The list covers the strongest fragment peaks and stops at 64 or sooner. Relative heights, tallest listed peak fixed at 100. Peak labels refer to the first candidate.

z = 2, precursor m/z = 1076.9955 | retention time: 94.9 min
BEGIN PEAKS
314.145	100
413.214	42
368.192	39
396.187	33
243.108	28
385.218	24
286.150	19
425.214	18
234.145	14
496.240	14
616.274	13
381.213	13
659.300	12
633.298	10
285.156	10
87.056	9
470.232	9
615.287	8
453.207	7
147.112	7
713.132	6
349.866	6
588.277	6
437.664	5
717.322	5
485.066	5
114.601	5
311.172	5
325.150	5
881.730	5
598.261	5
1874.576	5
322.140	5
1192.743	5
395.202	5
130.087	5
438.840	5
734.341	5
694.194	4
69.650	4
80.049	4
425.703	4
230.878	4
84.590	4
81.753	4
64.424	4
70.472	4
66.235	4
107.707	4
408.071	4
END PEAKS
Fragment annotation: immonium N 87.056 | y1-NH3 130.087 | y1 147.112 | y2 234.145 | b3 243.108 | int NAV 285.156 | a4 286.150 | b4 314.145 | int GYT 322.140 | y3 381.213 | a5 385.218 | b5-H2O 395.202 | b5-NH3 396.187 | b5 413.214 | b6-NH3 453.207 | b6 470.232 | y4 496.240 | b7-H2O 615.287 | b7-NH3 616.274 | b7 633.298 | y5 659.300 | b8-NH3 717.322 | b8 734.341
Leading candidate: GANAVGYTSYPDNAIYDFSK [very strong]
Mods: none | Calculated monoisotopic mass: 2151.9749 Da | Mass error: +0.7 ppm | Share of listed intensity explained: 70% | Cleavages seen: 11 of 19 | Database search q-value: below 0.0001 | Source protein: Pyruvate carboxylase (CNAG_05907, J9VP17) | Protein positions: 671-690 | Organism: Cryptococcus neoformans | Measured neutral mass: 2151.976 Da | Stretches of unproven order: G1-N3, S9-I15

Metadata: Biological source: Cryptococcus neoformans VNI. Sample conditions: strain: clinical isolate 2807 (VNI); material: cytoplasmic protein extract of yeast cells; medium: minimal medium. Proteolytic enzyme: trypsin. Measurements were performed with Q Exactive HF as the instrument.